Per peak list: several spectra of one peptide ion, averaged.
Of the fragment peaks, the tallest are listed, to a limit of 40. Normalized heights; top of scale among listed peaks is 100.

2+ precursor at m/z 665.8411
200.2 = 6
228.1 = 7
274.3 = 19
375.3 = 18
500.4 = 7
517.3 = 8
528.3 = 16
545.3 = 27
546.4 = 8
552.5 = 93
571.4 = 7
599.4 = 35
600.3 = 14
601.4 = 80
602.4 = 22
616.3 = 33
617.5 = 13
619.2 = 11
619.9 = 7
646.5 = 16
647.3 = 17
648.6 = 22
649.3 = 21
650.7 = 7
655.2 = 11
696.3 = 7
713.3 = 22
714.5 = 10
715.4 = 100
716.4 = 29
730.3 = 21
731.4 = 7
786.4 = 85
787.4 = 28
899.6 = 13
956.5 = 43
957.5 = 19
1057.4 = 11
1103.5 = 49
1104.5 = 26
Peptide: NIFGLANPDDVR - 99%
Modified residues: none
Chemical formula: C58H91N17O19
Explained intensity: 84%
Bonds covered: 7 of 11
Protein: Allantoate amidohydrolase (allC, P77425)
Protein positions: 140-151
Species: Escherichia coli
Marked peaks:
a_2	200.2
b_2	228.1
y_2	274.3
b_3	375.3
a_5	517.3
b_5-NH3	528.3
b_5	545.3
b_5 M+1	546.4
y_10^2	552.5
b_6-NH3	599.4
b_6-NH3 M+1	600.3
y_5	601.4
y_5 M+1	602.4
b_6	616.3
b_7-NH3	713.3
y_6	715.4
y_6 M+1	716.4
b_7	730.3
b_7 M+1	731.4
y_7	786.4
y_7 M+1	787.4
y_8	899.6
y_9	956.5
y_9 M+1	957.5
b_10	1057.4
y_10	1103.5
y_10 M+1	1104.5

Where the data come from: Organism of origin: Escherichia coli. These are CID spectra. Low-resolution MS/MS; allow 0.5 m/z on fragment masses.